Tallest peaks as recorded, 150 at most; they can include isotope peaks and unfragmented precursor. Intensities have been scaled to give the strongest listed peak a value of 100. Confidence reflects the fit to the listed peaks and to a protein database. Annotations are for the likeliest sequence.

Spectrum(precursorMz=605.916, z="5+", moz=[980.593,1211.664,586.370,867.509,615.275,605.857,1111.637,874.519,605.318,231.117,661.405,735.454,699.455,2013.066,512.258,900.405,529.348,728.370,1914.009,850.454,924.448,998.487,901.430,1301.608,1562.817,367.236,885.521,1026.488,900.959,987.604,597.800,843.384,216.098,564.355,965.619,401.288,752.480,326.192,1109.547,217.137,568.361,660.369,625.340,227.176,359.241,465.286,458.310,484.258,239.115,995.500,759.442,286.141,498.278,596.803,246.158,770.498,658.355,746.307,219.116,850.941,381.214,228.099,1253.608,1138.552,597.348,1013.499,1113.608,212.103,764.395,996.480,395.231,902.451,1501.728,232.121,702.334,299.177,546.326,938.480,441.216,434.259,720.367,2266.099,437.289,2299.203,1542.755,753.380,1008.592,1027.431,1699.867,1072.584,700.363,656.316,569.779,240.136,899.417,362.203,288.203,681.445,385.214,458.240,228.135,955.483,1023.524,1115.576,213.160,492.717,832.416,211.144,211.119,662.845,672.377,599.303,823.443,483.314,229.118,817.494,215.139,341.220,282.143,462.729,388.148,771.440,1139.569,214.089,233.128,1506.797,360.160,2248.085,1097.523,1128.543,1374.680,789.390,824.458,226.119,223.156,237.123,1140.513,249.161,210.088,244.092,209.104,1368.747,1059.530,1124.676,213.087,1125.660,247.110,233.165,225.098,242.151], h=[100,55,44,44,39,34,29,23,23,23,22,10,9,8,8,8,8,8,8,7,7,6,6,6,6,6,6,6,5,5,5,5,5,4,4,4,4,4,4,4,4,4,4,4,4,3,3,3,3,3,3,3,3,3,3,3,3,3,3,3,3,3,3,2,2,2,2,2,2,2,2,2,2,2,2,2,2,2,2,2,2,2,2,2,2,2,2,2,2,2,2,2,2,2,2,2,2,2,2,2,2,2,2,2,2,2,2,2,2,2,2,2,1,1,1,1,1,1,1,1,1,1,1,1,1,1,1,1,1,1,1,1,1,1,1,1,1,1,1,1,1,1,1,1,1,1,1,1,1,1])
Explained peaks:
* 288.203 = y2 +LR
* 401.288 = y3 +L
* 564.355 = y4 +Y
* 661.405 = y5 +P
* 817.494 = y7 +GV
* 874.519 = y8 +G
* 987.604 = y9 +I
* 1124.676 = y10 +H
* 1368.747 = y12 +ED
* 1562.817 = y14 +GH
* 1699.867 = y15 +H
* 850.454 = y15²⁺
* 900.959 = y16²⁺ +T
* 1914.009 = y17 +L
* 2013.066 = y18 +V
* 385.214 = b3 +DRL
* 615.275 = b5 +DD
* 728.370 = b6 +I
* 843.384 = b7 +D
* 900.405 = b8 +G
* 1013.499 = b9 +I
* 2266.099 = b21
* 995.500 = b9-H2O
* 996.480 = b9-NH3
* 2248.085 = b21-H2O
* 700.363 = a6
* 228.135 = int. IGG
* 286.141 = int. IDG
First choice: DRLDDIDGIVLTHGHEDHIGGVPYLLR - 0.99
Theoretical neutral mass: 3024.5417 Da | Cleavages seen: 20 of 26 | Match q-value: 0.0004 | Source protein: Ribonuclease J (rnj, A0ABY3YXA4) | Position in protein: 72-98 | Residues whose order the peaks leave open: D1-L3, G14-H15, E16-D17, L26-R27

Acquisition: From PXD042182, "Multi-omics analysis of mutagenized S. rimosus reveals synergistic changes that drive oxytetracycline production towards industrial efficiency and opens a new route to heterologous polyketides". Derived from Streptomyces rimosus subsp. rimosus. Recorded for this sample: material: cells. Digest: trypsin. Instrument used: Q Exactive HF. Where isotope peaks gave a fragment's charge, it was converted to its singly charged m/z.